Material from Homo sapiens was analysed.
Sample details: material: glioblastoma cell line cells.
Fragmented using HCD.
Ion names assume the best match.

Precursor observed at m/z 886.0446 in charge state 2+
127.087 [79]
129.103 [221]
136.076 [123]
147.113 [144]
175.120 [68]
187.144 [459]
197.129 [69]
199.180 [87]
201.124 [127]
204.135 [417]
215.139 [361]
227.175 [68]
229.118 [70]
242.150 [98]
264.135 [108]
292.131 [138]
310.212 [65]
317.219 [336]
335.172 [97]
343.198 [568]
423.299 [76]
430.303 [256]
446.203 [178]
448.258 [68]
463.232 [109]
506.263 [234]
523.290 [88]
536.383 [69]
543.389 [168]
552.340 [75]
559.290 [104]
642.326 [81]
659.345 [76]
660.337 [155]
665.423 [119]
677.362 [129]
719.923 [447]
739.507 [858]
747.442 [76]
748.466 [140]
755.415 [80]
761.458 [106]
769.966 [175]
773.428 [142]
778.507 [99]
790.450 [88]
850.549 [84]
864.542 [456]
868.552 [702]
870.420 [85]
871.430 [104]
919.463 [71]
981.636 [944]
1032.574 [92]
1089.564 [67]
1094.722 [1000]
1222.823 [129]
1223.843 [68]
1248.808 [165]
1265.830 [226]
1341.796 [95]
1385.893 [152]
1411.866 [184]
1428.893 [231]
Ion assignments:
y1 +K 147.113
y2 +G 204.135
y3 +L 317.219
y4 +L 430.303
y5 +L 543.389
y7 +PV 739.507
y8 +E 868.552
y9 +L 981.636
y10 +L 1094.722
y11 +K(carb) 1265.830
y12 +Y 1428.893
b2 +TL 215.139
b3 +Q 343.198
b4 +Y 506.263
b5 +K(carb) 677.362
b6 +L 790.450
b8 +LE 1032.574
y1-H2O 129.103
y8-H2O 850.549
y12-NH3 1411.866
y13-H2O++ 769.966
b2-H2O 197.129
b5-NH3 660.337
b6-NH3 773.428
a2 187.144
internal LL-CO 199.180
internal LL 227.175
internal LQ 242.150
internal QY-CO 264.135
internal QY 292.131
internal PVL 310.212
internal YK(carb) 335.172
internal PVLL 423.299
internal YK(carb)L 448.258
internal QYK(carb) 463.232
internal PVLLL 536.383
imm. Y 136.076
Possible peptides:
1. TLQYK(carb)LLEPVLLLGK (prob. 0.99)
Calculated monoisotopic mass: 1770.0655 Da
From protein: Small ribosomal subunit protein uS9 (RPS16, P62249)
Protein's organism: Homo sapiens
Observed mass: 1770.075 Da